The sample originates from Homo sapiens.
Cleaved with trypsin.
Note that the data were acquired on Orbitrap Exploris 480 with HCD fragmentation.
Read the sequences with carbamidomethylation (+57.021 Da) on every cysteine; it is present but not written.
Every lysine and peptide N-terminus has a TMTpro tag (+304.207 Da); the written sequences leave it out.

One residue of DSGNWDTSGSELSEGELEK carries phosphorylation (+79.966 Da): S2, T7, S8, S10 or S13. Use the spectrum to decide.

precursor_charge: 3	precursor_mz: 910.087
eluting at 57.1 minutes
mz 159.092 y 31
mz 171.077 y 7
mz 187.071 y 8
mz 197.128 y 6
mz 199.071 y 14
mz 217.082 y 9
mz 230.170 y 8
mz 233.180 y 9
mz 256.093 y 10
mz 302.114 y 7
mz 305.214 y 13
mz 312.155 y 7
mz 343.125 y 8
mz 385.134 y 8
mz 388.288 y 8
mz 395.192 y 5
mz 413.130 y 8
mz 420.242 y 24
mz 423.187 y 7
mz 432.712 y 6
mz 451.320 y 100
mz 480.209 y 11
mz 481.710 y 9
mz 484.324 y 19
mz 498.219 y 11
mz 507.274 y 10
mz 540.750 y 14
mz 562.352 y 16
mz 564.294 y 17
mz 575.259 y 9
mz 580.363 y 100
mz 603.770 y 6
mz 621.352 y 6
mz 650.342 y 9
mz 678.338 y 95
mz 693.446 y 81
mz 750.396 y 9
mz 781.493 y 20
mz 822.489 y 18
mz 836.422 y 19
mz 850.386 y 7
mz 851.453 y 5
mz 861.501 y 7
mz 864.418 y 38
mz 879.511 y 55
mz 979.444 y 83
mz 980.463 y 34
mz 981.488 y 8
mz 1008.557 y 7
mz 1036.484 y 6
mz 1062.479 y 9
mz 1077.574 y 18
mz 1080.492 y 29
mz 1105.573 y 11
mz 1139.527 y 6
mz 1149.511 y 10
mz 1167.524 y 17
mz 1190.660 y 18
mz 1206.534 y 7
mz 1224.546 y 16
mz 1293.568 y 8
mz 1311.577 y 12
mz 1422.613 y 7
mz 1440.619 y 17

On the basis of b10 at 1311.577 and b11 at 1440.619, the site that fits is S13, not S10. Checked against b8 at 1167.524, b9 at 1224.546 and b11 at 1440.619: S13 fits, no fit for S8. On the basis of b7 at 1080.492, b8 at 1167.524 and b11 at 1440.619, the site that fits is S13, not T7. The modified site is S13, giving DSGNWDTSGSELS(ph)EGELEK.

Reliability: 99%
Peak assignments:
ion	m/z
y1	451.320
y2	580.363
b4	678.338
b6	979.444
y3	693.446
y5	879.511
b5	864.418
immonium W	159.092
b7	1080.492
b1	420.242
a5	836.422
y7-98	1077.574
y8-98	1190.660
y4	822.489
b8	1167.524
b3	564.294
b11	1440.619
b9	1224.546
y2-18	562.352
internal DT-18	199.071
tag ion	305.214
b10	1311.577
b2	507.274
b8-18	1149.511
internal DT	217.082
b7-18	1062.479
a4	650.342
internal EG	187.071
b10-18	1293.568
b11-18	1422.613
internal WD	302.114
y6	1008.557
y5-18	861.501
b9-18	1206.534
a8	1139.527